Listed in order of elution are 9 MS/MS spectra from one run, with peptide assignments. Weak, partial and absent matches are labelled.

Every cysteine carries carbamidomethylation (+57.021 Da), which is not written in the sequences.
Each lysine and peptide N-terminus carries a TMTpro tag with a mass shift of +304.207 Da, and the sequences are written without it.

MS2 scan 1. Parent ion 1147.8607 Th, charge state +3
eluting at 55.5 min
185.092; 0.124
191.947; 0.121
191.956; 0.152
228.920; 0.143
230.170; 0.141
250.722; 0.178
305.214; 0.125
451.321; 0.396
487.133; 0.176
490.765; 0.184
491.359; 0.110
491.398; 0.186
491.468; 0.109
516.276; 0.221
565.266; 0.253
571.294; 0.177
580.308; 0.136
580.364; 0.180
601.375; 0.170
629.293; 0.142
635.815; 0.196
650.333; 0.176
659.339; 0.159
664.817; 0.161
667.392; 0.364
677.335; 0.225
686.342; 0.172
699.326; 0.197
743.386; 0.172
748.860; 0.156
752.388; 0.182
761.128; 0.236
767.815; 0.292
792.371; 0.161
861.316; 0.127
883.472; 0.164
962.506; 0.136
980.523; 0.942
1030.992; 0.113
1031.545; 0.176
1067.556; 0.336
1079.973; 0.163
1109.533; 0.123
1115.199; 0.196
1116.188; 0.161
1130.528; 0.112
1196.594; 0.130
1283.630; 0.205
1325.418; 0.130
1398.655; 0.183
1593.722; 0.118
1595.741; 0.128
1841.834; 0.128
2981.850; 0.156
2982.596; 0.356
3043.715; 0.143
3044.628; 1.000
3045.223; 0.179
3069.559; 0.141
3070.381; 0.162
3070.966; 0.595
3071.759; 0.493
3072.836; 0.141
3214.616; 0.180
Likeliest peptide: RAS(+79.97)SDLDQASVSPSEEDSESPSESEK
Confidence: 0.60
Alternatives: RASS(+79.97)DLDQASVSPSEEDSESPSESEK - 0.40
Peak identities (top candidate):
| m/z | ion |
|---|---|
| 451.321 | y1 |
| 580.364 | y2 |
| 667.392 | y3 |
| 883.472 | y5 |
| 980.523 | y6 |
| 490.765 | y6(2+) |
| 1067.556 | y7 |
| 1196.594 | y8 |
| 1283.630 | y9 |
| 1398.655 | y10 |
| 565.266 | b7(2+) |
| 629.293 | b8(2+) |
| 664.817 | b9(2+) |
| 1079.973 | b17(2+) |
| 962.506 | y6-H2O |
| 601.375 | b3-H3PO4 |
| 1031.545 | b7-H3PO4 |
| 516.276 | b7-H3PO4(2+) |
| 580.308 | b8-H3PO4(2+) |
| 659.339 | b10-H3PO4(2+) |
| 699.326 | b10-H2O(2+) |
| 748.860 | b11-H2O(2+) |
| 752.388 | b12-H3PO4(2+) |
| 792.371 | b12-H2O(2+) |
| 1030.992 | b17-H3PO4(2+) |
| 1115.199 | parent-H3PO4(3+) |
| 185.092 | internal SP |
| 305.214 | tag ion |

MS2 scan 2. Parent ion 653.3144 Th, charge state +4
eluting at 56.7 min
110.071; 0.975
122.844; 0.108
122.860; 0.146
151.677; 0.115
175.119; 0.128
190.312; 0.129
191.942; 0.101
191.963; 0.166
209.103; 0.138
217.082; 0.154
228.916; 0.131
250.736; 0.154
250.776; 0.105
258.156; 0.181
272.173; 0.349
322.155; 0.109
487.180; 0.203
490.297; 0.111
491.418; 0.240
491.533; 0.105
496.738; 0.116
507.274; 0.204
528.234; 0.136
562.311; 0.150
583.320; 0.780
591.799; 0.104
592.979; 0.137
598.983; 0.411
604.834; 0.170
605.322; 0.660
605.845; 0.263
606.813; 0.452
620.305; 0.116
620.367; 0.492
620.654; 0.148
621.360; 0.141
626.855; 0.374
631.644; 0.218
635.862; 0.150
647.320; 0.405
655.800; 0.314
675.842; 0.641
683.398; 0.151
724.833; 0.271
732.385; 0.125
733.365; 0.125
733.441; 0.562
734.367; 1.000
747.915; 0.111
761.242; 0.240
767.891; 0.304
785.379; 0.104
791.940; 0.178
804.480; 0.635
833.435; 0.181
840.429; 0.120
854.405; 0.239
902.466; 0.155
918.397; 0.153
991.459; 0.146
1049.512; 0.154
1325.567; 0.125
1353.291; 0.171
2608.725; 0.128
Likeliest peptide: GAGDEVSELPAPARS(+79.97)PPRS(+79.97)PR
Confidence: 0.90
Alternatives: none
Peak identities:
| m/z | ion |
|---|---|
| 175.119 | y1 |
| 272.173 | y2 |
| 724.833 | y12(2+) |
| 490.297 | b3 |
| 605.322 | b4 |
| 734.367 | b5 |
| 833.435 | b6 |
| 1049.512 | b8 |
| 591.799 | y10-H3PO4(2+) |
| 675.842 | y12-H3PO4(2+) |
| 732.385 | y13-H3PO4(2+) |
| 840.429 | y15-H3PO4(2+) |

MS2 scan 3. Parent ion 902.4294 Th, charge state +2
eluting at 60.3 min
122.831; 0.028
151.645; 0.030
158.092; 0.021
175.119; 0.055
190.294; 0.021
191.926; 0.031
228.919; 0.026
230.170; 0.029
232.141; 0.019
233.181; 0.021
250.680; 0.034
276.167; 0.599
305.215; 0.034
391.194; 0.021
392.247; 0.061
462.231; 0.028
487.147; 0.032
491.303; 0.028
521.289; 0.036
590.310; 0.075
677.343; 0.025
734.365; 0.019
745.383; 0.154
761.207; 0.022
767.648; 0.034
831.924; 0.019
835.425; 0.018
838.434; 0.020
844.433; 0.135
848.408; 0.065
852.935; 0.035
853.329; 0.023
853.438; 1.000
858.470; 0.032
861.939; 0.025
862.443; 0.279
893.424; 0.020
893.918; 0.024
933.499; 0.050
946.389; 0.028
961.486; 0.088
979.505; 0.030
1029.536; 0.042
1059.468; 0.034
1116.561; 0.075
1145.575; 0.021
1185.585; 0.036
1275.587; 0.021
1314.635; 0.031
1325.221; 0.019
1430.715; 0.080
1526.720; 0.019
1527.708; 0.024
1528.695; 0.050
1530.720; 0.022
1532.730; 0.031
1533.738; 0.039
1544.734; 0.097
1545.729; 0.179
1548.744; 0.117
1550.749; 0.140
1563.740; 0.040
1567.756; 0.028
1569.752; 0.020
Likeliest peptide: SES(+79.97)SGNLPSVADTR
Confidence: 0.98
Alternatives: none
Peak identities:
| m/z | ion |
|---|---|
| 175.119 | y1 |
| 276.167 | y2 |
| 391.194 | y3 |
| 462.231 | y4 |
| 745.383 | y7 |
| 858.470 | y8 |
| 1029.536 | y10 |
| 1116.561 | y11 |
| 392.247 | b1 |
| 521.289 | b2 |
| 946.389 | b6 |
| 1059.468 | b7 |
| 1528.695 | b12 |
| 158.092 | y1-NH3 |
| 1185.585 | y12-H3PO4 |
| 1314.635 | y13-H3PO4 |
| 590.310 | b3-H3PO4 |
| 677.343 | b4-H3PO4 |
| 734.365 | b5-H3PO4 |
| 848.408 | b6-H3PO4 |
| 961.486 | b7-H3PO4 |
| 1145.575 | b9-H3PO4 |
| 1430.715 | b12-H3PO4 |
| 853.438 | parent-H3PO4(2+) |
| 893.424 | parent-H2O(2+) |
| 893.918 | parent-NH3(2+) |
| 305.215 | tag ion |

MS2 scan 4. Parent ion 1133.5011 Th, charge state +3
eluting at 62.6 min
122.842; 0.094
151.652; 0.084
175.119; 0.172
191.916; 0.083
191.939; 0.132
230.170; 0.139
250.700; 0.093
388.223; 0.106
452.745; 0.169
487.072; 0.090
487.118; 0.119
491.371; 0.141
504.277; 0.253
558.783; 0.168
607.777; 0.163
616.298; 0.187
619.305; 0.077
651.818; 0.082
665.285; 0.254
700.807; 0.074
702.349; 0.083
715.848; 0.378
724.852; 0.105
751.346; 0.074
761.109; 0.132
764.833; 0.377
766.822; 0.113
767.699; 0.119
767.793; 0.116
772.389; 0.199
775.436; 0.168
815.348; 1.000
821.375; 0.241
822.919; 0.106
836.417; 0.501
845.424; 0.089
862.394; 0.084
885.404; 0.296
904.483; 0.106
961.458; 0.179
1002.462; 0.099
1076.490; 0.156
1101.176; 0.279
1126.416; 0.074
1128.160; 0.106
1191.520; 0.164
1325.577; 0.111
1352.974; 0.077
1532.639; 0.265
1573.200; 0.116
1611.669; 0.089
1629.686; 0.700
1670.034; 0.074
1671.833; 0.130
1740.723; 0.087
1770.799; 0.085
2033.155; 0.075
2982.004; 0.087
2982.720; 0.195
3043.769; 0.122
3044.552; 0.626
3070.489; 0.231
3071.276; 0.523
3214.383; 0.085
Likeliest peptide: T(+79.97)SRGSEPDDAQLQPPEDDDVNEDTVER
Confidence: 0.40
Alternatives: TSRGS(+79.97)EPDDAQLQPPEDDDVNEDTVER - 0.35; TS(+79.97)RGSEPDDAQLQPPEDDDVNEDTVER - 0.25
Peak identities (top candidate):
| m/z | ion |
|---|---|
| 175.119 | y1 |
| 504.277 | y4 |
| 619.305 | y5 |
| 862.394 | y7 |
| 961.458 | y8 |
| 1076.490 | y9 |
| 1191.520 | y10 |
| 1532.639 | y13 |
| 766.822 | y13(2+) |
| 1629.686 | y14 |
| 815.348 | y14(2+) |
| 1002.462 | b6 |
| 607.777 | b8(2+) |
| 665.285 | b9(2+) |
| 700.807 | b10(2+) |
| 764.833 | b11(2+) |
| 821.375 | b12(2+) |
| 885.404 | b13(2+) |
| 1611.669 | y14-H2O |
| 1740.723 | y15-NH3 |
| 775.436 | b5-H3PO4 |
| 388.223 | b5-H3PO4(2+) |
| 904.483 | b6-H3PO4 |
| 452.745 | b6-H3PO4(2+) |
| 558.783 | b8-H3PO4(2+) |
| 616.298 | b9-H3PO4(2+) |
| 651.818 | b10-H3PO4(2+) |
| 715.848 | b11-H3PO4(2+) |
| 772.389 | b12-H3PO4(2+) |
| 1671.833 | b13-H3PO4 |
| 836.417 | b13-H3PO4(2+) |

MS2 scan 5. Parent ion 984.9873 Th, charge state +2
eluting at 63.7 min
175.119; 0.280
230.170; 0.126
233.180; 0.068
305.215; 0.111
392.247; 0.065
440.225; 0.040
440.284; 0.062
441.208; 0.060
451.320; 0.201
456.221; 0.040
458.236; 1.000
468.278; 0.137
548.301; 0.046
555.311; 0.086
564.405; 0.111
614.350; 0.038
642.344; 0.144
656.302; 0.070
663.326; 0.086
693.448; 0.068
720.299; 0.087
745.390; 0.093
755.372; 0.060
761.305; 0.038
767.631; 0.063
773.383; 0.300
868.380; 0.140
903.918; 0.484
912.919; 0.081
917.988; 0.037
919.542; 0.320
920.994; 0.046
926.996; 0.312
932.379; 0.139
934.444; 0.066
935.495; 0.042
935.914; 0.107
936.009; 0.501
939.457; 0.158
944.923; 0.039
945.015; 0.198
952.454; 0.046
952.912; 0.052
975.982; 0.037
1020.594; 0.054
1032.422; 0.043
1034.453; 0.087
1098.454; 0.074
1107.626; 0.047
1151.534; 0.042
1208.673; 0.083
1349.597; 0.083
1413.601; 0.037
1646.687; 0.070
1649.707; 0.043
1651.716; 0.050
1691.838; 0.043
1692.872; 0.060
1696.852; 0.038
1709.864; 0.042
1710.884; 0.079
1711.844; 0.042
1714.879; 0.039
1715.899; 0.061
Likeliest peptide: SSS(+79.97)DTSTPEELK
Confidence: 0.55
Alternatives: SS(+79.97)SDTSTPEELK - 0.45
Peak identities (top candidate):
| m/z | ion |
|---|---|
| 451.320 | y1 |
| 564.405 | y2 |
| 693.448 | y3 |
| 919.542 | y5 |
| 1020.594 | y6 |
| 1107.626 | y7 |
| 1208.673 | y8 |
| 392.247 | b1 |
| 761.305 | b4 |
| 548.301 | b3-H3PO4 |
| 663.326 | b4-H3PO4 |
| 952.454 | b7-H3PO4 |
| 1032.422 | b7-H2O |
| 975.982 | parent-H2O(2+) |
| 305.215 | tag ion |

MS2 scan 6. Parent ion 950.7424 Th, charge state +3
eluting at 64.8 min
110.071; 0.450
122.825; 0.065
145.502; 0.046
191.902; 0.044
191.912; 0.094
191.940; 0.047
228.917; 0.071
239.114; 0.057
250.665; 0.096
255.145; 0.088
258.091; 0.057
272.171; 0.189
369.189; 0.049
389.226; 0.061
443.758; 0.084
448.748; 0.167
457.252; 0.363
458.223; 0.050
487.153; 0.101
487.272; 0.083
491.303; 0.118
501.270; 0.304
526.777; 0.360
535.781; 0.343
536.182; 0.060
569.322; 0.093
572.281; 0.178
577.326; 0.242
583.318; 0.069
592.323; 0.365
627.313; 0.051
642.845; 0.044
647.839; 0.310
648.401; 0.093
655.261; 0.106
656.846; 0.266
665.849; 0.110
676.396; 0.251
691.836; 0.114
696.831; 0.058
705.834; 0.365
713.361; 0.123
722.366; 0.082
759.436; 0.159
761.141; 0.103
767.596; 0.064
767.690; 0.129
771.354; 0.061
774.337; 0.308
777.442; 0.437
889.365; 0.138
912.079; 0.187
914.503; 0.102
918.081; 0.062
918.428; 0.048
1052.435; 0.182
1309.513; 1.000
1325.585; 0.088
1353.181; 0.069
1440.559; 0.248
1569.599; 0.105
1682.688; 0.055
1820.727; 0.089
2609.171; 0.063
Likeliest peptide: GSQVTHSS(+79.97)LEMPCYDSDDANPR
Confidence: 0.95
Alternatives: none
Peak identities:
| m/z | ion |
|---|---|
| 272.171 | y2 |
| 457.252 | y4 |
| 572.281 | y5 |
| 774.337 | y7 |
| 889.365 | y8 |
| 1052.435 | y9 |
| 1309.513 | y11 |
| 655.261 | y11(2+) |
| 1440.559 | y12 |
| 1569.599 | y13 |
| 1682.688 | y14 |
| 577.326 | b3 |
| 676.396 | b4 |
| 777.442 | b5 |
| 914.503 | b6 |
| 501.270 | b7(2+) |
| 705.834 | b10(2+) |
| 771.354 | b11(2+) |
| 255.145 | y2-NH3 |
| 369.189 | y3-NH3 |
| 759.436 | b5-H2O |
| 448.748 | b6-H2O(2+) |
| 535.781 | b8-H3PO4(2+) |
| 592.323 | b9-H3PO4(2+) |
| 656.846 | b10-H3PO4(2+) |
| 696.831 | b10-H2O(2+) |
| 722.366 | b11-H3PO4(2+) |
| 648.401 | a4 |
| 918.081 | parent-H3PO4(3+) |
| 239.114 | internal TH |
| 258.091 | internal PC |
| 536.182 | internal PCYD |
| 110.071 | H immonium |

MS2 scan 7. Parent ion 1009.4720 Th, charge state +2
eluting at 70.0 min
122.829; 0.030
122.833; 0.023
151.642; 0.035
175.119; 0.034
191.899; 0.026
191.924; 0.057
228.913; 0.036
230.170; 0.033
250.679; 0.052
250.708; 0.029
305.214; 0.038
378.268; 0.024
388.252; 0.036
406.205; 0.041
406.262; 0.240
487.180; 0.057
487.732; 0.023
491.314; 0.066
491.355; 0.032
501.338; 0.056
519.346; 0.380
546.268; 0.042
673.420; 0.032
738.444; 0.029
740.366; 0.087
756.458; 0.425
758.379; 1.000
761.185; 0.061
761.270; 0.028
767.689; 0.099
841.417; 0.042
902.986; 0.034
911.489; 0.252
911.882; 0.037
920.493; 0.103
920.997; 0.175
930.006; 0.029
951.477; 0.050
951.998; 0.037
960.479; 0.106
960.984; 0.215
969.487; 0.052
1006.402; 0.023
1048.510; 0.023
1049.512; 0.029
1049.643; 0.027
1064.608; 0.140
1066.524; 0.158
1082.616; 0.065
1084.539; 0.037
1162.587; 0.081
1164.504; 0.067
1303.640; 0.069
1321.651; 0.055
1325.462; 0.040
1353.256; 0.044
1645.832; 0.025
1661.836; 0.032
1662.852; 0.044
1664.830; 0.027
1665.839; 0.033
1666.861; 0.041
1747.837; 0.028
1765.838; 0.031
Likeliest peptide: TLPGT(+79.97)PGAT(+79.97)PPASGSSR
Confidence: 0.60
Alternatives: TLPGT(+79.97)PGATPPAS(+79.97)GSSR - 0.35
Peak identities (top candidate):
| m/z | ion |
|---|---|
| 175.119 | y1 |
| 406.205 | y4 |
| 758.379 | y8 |
| 1164.504 | y12 |
| 406.262 | b1 |
| 519.346 | b2 |
| 673.420 | b4 |
| 546.268 | y6-H2O |
| 740.366 | y8-H2O |
| 841.417 | y9-H3PO4 |
| 1066.524 | y12-H3PO4 |
| 501.338 | b2-H2O |
| 756.458 | b5-H3PO4 |
| 1162.587 | b9-H3PO4 |
| 378.268 | a1 |
| 491.355 | a2 |
| 960.479 | parent-H3PO4(2+) |
| 305.214 | tag ion |
| 960.984 | parent-H3PO4(2+) isotope |

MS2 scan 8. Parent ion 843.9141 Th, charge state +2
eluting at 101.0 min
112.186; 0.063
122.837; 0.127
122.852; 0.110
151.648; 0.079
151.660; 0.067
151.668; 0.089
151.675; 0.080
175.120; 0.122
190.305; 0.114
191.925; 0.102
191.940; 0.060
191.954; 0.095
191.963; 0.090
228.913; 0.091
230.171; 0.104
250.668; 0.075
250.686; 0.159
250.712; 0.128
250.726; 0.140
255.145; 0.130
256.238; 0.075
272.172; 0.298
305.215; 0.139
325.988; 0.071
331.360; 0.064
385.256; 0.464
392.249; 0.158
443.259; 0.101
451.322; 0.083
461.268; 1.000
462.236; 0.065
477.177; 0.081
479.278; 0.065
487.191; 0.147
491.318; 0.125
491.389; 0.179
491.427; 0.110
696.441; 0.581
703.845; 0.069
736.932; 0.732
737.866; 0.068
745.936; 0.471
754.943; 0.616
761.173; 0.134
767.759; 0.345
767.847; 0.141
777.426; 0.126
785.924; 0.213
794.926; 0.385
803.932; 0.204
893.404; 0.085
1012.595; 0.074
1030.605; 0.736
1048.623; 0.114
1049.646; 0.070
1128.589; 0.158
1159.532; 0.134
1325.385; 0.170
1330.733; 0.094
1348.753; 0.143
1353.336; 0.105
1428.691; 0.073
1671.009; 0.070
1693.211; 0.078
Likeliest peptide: SS(+79.97)PPAS(+79.97)PTIIPR
Confidence: 0.99
Alternatives: none
Peak identities:
| m/z | ion |
|---|---|
| 175.120 | y1 |
| 272.172 | y2 |
| 385.256 | y3 |
| 696.441 | y6 |
| 1128.589 | y10 |
| 392.249 | b1 |
| 255.145 | y2-NH3 |
| 1030.605 | y10-H3PO4 |
| 461.268 | b2-H3PO4 |
| 893.404 | b6-H3PO4 |
| 794.926 | parent-H3PO4(2+) |
| 305.215 | tag ion |

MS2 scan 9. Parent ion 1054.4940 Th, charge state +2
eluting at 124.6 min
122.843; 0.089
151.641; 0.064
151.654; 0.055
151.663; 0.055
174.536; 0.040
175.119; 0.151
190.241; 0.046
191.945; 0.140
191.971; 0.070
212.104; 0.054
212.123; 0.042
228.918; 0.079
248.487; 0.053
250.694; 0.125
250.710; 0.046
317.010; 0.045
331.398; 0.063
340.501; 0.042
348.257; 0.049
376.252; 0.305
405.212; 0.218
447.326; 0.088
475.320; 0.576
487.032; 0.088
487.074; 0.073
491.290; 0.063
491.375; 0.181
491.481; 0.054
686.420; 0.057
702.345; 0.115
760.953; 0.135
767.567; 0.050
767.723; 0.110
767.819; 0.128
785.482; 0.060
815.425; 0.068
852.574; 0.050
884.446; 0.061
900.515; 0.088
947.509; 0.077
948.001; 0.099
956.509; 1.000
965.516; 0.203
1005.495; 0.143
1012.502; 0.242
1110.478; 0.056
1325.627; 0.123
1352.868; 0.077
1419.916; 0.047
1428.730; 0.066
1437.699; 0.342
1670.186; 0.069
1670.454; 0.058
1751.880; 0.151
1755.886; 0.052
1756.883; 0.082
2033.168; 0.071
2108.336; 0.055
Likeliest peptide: AVPNVDAGS(+79.97)IIS(+79.97)DTER
Confidence: 0.99
Alternatives: none
Peak identities:
| m/z | ion |
|---|---|
| 175.119 | y1 |
| 405.212 | y3 |
| 376.252 | b1 |
| 475.320 | b2 |
| 686.420 | b4 |
| 785.482 | b5 |
| 900.515 | b6 |
| 702.345 | y6-H3PO4 |
| 815.425 | y7-H3PO4 |
| 1110.478 | y10-H3PO4 |
| 348.257 | a1 |
| 447.326 | a2 |
| 1005.495 | parent-H3PO4(2+) |

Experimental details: Source organism: Mus musculus. Sample details: material: whole brain; time: postnatal day 21; extract: phosphopeptide immunoaffinity enrichment. The proteins had been digested by trypsin. Fragmentation was carried out by HCD, with Orbitrap Fusion as the instrument.